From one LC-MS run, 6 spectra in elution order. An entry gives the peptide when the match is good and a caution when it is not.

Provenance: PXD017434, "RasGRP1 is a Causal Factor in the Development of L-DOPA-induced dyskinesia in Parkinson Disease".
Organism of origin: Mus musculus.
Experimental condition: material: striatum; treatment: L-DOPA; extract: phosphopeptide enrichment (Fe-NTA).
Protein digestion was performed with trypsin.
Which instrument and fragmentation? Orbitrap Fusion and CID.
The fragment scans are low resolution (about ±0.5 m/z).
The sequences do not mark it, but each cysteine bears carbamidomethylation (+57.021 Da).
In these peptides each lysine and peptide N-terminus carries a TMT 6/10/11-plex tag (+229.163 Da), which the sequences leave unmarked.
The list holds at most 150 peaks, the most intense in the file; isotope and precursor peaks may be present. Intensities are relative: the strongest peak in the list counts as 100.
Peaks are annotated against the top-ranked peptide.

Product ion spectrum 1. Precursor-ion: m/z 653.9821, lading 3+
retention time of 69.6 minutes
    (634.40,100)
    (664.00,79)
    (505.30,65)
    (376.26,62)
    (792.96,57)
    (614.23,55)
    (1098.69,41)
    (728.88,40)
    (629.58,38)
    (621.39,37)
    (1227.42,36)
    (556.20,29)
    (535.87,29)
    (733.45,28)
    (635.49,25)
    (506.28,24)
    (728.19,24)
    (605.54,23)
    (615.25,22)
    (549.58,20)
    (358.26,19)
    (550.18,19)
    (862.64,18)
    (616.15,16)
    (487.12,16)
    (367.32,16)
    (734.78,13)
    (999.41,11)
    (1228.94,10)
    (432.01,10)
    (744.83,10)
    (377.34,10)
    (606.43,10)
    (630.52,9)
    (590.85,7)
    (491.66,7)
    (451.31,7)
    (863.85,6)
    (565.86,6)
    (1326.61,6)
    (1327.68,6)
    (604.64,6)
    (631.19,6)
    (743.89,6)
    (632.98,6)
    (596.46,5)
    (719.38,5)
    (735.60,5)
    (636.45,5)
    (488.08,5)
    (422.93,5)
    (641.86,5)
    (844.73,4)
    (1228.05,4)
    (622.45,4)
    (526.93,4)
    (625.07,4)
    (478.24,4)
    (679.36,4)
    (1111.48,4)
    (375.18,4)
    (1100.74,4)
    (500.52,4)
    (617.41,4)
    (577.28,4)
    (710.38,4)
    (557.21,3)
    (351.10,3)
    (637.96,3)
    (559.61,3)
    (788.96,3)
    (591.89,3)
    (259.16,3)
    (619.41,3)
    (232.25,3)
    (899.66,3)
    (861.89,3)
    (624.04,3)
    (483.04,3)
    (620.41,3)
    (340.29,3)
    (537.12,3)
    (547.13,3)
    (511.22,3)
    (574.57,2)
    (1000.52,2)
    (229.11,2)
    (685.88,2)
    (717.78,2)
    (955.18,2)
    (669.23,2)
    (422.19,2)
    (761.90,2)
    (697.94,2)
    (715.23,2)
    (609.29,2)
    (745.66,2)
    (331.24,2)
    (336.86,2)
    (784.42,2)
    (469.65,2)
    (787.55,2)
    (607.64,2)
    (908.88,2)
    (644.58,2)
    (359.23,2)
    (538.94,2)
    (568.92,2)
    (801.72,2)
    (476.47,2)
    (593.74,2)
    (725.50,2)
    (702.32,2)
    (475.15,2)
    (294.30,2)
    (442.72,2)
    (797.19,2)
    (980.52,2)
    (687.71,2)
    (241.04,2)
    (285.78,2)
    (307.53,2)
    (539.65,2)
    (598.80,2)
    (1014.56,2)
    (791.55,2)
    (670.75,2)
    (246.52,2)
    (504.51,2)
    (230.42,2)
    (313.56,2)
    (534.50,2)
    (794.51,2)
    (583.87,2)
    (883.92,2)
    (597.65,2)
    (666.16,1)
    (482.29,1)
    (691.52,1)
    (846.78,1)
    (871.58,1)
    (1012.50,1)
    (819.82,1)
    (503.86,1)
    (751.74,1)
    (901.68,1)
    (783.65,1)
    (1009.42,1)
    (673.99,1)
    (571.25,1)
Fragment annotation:
m/z 376.26: y1 +K
m/z 505.30: y2 +E
m/z 634.40: y3 +E
m/z 733.45: y4 +V
m/z 367.32: y4^2+
m/z 862.64: y5 +E
m/z 432.01: y5^2+
m/z 358.26: b1 +Q
m/z 999.41: b7
m/z 1098.69: b8 +V
m/z 549.58: b8^2+
m/z 1227.42: b9 +E
m/z 614.23: b9^2+
m/z 1326.61: b10 +V
m/z 664.00: b10^2+
m/z 728.19: b11^2+ +E
m/z 792.96: b12^2+ +E
m/z 451.31: b7-H3PO4^2+
m/z 605.54: b9-H2O^2+
m/z 679.36: b11-H3PO4^2+
m/z 743.89: b12-H3PO4^2+
m/z 621.39: p-H3PO4^3+
m/z 359.23: b1 isotope
m/z 377.34: y1 isotope
m/z 506.28: y2 isotope
m/z 635.49: y3 isotope
m/z 1327.68: b10 isotope
Possible peptides:
- QSNASS[Phospho]DVEVEEK, probability 60%
- QSNAS[Phospho]SDVEVEEK, probability 35%
- QS[Phospho]NASSDVEVEEK, probability 5%
Source protein: PC4 and SFRS1-interacting protein (Psip1, Q99JF8)

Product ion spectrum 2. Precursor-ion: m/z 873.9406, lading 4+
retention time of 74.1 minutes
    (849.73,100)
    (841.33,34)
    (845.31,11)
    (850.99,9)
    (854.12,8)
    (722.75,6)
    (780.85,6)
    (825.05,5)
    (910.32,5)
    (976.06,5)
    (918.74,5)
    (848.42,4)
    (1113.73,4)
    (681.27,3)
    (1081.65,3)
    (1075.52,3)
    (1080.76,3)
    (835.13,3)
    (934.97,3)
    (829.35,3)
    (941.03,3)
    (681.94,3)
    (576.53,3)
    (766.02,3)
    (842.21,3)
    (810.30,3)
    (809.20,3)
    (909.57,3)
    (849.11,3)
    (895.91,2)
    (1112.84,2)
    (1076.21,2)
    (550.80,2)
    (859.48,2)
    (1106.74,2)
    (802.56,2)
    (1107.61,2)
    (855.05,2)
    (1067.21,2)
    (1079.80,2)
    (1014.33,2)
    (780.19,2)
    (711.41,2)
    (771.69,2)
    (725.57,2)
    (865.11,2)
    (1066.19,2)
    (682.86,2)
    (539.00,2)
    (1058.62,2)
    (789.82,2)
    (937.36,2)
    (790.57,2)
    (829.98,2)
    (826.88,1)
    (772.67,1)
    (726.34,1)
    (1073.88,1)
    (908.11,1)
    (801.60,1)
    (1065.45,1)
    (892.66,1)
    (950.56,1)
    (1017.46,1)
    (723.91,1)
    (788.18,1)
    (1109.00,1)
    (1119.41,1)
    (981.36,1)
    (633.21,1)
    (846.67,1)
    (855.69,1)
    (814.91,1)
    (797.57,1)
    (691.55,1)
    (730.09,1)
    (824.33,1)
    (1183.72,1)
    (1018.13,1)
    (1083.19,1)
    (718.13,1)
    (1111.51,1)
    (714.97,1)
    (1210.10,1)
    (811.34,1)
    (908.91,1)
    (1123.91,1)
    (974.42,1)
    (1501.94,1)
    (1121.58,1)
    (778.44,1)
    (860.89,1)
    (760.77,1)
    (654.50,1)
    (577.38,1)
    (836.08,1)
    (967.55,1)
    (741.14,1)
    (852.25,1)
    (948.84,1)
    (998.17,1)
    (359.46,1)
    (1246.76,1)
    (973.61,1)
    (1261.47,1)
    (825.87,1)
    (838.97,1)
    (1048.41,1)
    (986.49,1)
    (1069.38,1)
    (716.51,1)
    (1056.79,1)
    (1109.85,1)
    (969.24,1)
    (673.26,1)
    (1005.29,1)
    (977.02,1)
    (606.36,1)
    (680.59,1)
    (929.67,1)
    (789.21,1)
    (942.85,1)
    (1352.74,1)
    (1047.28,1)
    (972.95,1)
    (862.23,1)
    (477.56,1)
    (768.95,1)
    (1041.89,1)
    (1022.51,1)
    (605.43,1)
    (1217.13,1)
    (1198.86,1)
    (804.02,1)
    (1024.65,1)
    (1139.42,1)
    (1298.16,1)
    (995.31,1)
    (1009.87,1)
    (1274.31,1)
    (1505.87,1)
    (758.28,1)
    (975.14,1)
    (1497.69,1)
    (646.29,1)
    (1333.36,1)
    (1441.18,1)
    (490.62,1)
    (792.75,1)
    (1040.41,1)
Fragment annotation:
m/z 576.53: y3 +VTK
m/z 918.74: y12^2+
m/z 976.06: y13^2+ +D
m/z 681.27: b8^2+
m/z 829.35: b10^2+ +T[Phospho]D
m/z 802.56: y5-H2O
m/z 845.31: y11-H2O^2+
m/z 722.75: b9-H3PO4^2+
m/z 849.73: p-H3PO4^4+
m/z 577.38: y3 isotope
Possible peptides:
- ETNVSKEDT[Phospho]DQEEKASNEDVTK, probability 80%
- ETNVS[Phospho]KEDTDQEEKASNEDVTK, probability 10%
- ET[Phospho]NVSKEDTDQEEKASNEDVTK, probability 5%
Source protein: PC4 and SFRS1-interacting protein (Psip1, Q99JF8)

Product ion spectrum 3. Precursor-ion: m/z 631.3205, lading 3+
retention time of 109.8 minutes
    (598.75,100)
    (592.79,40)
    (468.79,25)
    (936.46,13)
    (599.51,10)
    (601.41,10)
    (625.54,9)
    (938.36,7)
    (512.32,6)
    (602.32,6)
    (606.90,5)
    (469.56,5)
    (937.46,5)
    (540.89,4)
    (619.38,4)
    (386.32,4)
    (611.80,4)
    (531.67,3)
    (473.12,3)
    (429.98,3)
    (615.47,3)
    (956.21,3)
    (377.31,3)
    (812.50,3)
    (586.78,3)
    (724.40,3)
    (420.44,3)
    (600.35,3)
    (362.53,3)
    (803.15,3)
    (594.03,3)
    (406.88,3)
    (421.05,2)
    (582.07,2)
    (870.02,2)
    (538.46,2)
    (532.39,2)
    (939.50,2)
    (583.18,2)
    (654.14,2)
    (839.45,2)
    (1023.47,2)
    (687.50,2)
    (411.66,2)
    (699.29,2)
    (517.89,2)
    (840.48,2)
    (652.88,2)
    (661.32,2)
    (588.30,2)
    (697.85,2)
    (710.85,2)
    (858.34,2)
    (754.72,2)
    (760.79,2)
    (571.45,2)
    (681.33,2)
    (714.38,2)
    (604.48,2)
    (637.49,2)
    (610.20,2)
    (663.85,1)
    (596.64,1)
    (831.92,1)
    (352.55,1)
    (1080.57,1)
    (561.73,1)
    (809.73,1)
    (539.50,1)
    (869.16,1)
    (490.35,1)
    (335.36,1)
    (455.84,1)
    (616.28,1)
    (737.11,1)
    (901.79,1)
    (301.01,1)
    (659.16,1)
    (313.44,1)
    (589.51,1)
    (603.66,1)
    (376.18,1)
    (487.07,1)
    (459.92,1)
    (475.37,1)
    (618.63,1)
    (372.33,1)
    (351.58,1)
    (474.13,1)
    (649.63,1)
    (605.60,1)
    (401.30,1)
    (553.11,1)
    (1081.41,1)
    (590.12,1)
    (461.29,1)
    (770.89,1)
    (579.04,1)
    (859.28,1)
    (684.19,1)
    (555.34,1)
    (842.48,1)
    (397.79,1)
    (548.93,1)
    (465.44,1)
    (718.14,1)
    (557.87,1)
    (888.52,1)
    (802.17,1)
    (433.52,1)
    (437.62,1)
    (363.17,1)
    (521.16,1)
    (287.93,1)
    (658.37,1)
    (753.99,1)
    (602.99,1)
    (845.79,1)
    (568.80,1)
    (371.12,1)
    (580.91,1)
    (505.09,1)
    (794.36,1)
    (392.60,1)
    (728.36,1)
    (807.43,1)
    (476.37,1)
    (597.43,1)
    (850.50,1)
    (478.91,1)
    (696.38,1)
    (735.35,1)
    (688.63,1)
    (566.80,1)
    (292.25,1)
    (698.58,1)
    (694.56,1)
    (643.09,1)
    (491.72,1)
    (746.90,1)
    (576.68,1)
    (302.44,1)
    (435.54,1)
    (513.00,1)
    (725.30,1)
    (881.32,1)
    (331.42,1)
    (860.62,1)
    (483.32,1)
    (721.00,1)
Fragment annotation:
m/z 538.46: y4
m/z 724.40: y6 +VS
m/z 420.44: y7^2+ +D
m/z 936.46: y8 +P
m/z 468.79: y8^2+
m/z 512.32: y9^2+ +S
m/z 540.89: y10^2+ +G
m/z 812.50: b5
m/z 473.12: b3-H3PO4
m/z 601.41: b4-H3PO4
m/z 938.36: b7-H2O
m/z 429.98: b7-H3PO4^2+
m/z 598.75: p-H3PO4^3+
m/z 474.13: b3-H3PO4 isotope
m/z 725.30: y6 isotope
m/z 937.46: y8 isotope
m/z 939.50: b7-H2O isotope
Possible peptides:
- S[Phospho]SSQLGSPDVSHLIR, probability 55%
- SS[Phospho]SQLGSPDVSHLIR, probability 35%
- SSS[Phospho]QLGSPDVSHLIR, probability 10%
Source protein: Protein TANC2 (Tanc2, A2A690)

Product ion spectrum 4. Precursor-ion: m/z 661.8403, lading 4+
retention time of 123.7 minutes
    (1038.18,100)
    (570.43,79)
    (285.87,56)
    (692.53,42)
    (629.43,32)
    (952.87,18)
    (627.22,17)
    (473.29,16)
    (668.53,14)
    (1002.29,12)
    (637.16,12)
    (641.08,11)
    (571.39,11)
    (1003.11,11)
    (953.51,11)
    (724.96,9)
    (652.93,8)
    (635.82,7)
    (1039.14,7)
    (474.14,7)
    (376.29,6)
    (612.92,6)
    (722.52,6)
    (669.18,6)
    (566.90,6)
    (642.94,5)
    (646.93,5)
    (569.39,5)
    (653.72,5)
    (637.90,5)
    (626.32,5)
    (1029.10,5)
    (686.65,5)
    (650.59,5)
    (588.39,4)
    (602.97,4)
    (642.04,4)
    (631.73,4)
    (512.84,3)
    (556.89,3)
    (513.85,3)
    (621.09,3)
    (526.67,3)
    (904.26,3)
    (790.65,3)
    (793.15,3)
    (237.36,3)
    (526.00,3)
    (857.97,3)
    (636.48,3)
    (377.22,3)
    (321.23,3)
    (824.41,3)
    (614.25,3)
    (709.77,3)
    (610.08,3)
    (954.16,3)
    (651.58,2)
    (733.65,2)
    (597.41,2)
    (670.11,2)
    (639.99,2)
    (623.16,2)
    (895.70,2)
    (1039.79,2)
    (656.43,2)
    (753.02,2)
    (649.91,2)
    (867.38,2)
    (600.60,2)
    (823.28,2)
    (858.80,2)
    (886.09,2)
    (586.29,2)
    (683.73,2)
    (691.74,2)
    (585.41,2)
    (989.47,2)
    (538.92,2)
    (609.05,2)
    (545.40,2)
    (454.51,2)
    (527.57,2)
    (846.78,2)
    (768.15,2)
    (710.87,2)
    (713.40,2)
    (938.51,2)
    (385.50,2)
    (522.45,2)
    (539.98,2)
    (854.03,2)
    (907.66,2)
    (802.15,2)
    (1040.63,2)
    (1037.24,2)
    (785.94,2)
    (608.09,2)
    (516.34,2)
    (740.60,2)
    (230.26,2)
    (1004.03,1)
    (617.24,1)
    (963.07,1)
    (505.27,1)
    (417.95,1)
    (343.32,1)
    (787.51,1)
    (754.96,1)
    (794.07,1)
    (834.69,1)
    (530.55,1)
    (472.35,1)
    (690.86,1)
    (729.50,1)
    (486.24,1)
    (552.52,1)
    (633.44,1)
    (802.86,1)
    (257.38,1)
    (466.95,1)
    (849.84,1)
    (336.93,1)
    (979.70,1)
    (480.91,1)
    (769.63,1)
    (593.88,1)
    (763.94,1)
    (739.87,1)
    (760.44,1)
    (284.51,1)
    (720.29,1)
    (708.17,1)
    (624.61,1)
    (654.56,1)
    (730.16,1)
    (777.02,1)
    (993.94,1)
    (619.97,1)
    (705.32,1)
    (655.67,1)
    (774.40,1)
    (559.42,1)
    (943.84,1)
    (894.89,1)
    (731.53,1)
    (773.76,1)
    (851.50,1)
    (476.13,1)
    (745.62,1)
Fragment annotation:
m/z 376.29: y1 +K
m/z 473.29: y2 +P
m/z 570.43: y3 +P
m/z 285.87: y3^2+
m/z 641.08: y4 +A
m/z 668.53: y16^3+
m/z 627.22: b9^2+
m/z 1038.18: b17^2+
m/z 952.87: b15^2+ or y16-H3PO4^2+
m/z 1002.29: y16^2+ or b16^2+
m/z 571.39: y3 isotope
m/z 642.04: y4 isotope
Possible peptides:
- IMAPPERDLS[Phospho]PSEGDVAPPK, probability 70%
- IMAPPERDLSPS[Phospho]EGDVAPPK, probability 25%
Source protein: Capping protein inhibiting regulator of actin like (Cracdl, E9Q3M9)

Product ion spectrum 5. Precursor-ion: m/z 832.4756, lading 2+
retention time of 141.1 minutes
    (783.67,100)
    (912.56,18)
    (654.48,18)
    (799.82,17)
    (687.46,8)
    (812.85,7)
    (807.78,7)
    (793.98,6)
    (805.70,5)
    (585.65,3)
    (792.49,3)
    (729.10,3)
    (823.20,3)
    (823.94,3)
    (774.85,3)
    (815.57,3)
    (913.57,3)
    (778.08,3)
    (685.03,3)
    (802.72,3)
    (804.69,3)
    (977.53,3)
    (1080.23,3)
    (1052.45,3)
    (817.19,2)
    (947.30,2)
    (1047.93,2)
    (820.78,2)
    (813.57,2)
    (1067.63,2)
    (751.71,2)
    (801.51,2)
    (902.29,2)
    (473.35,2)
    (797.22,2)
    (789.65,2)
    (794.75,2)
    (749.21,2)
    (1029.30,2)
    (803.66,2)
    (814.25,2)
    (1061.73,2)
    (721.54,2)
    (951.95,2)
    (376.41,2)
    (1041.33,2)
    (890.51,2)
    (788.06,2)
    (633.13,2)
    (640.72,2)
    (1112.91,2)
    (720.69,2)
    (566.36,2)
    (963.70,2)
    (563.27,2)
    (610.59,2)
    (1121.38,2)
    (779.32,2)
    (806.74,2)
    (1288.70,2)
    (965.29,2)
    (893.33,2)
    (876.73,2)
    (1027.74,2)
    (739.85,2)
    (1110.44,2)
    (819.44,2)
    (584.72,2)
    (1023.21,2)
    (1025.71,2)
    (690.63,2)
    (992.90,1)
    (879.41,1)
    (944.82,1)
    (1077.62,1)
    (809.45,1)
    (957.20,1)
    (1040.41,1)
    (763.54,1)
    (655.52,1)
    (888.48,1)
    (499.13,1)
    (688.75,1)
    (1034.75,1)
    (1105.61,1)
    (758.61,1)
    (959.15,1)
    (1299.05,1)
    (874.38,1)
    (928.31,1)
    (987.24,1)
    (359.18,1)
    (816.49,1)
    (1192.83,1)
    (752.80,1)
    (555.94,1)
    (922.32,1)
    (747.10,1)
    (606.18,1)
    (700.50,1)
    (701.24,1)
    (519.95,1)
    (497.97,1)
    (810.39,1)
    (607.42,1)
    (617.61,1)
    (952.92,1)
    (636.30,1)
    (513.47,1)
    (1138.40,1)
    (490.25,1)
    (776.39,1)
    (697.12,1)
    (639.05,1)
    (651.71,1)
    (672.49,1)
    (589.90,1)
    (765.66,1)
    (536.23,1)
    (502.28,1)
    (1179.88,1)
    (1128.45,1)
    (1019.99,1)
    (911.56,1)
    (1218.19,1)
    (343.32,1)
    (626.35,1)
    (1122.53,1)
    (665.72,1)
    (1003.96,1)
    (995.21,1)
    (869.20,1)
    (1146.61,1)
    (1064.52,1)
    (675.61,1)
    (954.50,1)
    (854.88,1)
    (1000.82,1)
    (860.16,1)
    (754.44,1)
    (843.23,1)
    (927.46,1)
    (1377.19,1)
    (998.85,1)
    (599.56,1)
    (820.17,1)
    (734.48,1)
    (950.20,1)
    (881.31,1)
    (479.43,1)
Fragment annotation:
m/z 687.46: y4
m/z 815.57: y6 +GA
m/z 912.56: y7 +P
m/z 977.53: b7
m/z 654.48: b4-H3PO4
m/z 783.67: p-H3PO4^2+
m/z 655.52: b4-H3PO4 isotope
m/z 816.49: y6 isotope
m/z 913.57: y7 isotope
Possible peptides:
- ELLS[Phospho]PGAPLTK, probability 99%
Error: +0.2 ppm
Intensity explained: 38%
Bonds covered: 3 of 10
Source protein: Hyccin 2 (Hycc2, Q8C729)
Residues the ladder does not order: E1-S4, G6-A7, P8-K11

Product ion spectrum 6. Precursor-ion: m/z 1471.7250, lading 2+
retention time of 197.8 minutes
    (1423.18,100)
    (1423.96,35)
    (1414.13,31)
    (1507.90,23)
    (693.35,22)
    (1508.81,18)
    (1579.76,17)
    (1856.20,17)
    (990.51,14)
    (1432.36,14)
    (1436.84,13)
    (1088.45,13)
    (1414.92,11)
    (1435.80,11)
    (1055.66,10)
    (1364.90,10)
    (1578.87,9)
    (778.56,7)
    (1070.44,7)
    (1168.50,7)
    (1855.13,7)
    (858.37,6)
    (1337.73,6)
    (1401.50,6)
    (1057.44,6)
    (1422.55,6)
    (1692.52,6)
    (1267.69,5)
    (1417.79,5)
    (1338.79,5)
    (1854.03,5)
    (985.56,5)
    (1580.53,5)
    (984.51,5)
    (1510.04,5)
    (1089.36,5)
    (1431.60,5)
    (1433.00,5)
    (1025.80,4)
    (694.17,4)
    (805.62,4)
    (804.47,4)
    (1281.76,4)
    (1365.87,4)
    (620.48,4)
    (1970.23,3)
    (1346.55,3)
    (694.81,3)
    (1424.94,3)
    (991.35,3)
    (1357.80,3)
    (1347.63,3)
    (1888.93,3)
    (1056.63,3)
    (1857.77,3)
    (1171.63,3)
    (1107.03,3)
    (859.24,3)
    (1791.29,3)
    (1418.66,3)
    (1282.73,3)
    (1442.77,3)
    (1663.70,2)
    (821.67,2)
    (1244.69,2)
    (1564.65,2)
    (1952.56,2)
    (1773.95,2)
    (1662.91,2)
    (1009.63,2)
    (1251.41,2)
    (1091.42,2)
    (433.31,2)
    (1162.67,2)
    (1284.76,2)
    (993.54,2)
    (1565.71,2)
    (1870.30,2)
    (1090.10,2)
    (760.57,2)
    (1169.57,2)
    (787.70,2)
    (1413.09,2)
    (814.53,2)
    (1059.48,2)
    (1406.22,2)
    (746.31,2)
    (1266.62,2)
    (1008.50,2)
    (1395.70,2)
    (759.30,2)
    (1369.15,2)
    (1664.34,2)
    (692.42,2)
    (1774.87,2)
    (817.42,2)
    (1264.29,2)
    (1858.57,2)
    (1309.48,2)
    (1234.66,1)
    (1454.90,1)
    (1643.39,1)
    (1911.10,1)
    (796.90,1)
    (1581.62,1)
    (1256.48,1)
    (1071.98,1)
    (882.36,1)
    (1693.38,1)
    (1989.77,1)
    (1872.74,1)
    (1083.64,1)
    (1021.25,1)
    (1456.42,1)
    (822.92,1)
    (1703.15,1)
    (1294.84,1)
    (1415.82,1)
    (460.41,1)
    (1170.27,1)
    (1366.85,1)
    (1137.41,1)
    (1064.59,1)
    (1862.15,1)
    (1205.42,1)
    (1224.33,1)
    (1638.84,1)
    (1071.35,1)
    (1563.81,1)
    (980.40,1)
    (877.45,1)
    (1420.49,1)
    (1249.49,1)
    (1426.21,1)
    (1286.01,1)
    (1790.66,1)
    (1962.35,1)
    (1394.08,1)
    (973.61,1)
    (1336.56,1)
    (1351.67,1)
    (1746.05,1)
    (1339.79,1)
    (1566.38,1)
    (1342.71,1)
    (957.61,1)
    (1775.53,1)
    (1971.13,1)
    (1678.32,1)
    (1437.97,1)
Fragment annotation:
m/z 433.31: y2 +GK
m/z 693.35: y4 +PY
m/z 821.67: y5 +Q
m/z 984.51: y6 +Y
m/z 1055.66: y7 +A
m/z 1281.76: y9 +II
m/z 1507.90: y11 +PE
m/z 1578.87: y12 +A
m/z 1855.13: y14 +YI
m/z 1970.23: y15 +D
m/z 985.56: y15^2+
m/z 1088.45: b7
m/z 1251.41: b8 +Y
m/z 1364.90: b9 +I
m/z 1435.80: b10 +A
m/z 804.47: y5-NH3
m/z 620.48: b3-H2O
m/z 778.56: b5-H3PO4
m/z 858.37: b5-H2O
m/z 990.51: b7-H3PO4
m/z 1070.44: b7-H2O
m/z 1266.62: b9-H3PO4
m/z 1346.55: b9-H2O
m/z 1337.73: b10-H3PO4
m/z 1417.79: b10-H2O
m/z 1563.81: b12-H3PO4
m/z 1423.18: p-H3PO4^2+
m/z 694.17: y4 isotope
m/z 859.24: b5-H2O isotope
m/z 991.35: b7-H3PO4 isotope
m/z 1056.63: y7 isotope
m/z 1071.35: b7-H2O isotope
m/z 1089.36: b7 isotope
m/z 1282.73: y9 isotope
m/z 1338.79: b10-H3PO4 isotope
m/z 1347.63: b9-H2O isotope
m/z 1365.87: b9 isotope
m/z 1418.66: b10-H2O isotope
m/z 1508.81: y11 isotope
m/z 1971.13: y15 isotope
Possible peptides:
- TFCGT[Phospho]PDYIAPEIIAYQPYGK, probability 65%
- T[Phospho]FCGTPDYIAPEIIAYQPYGK, probability 30%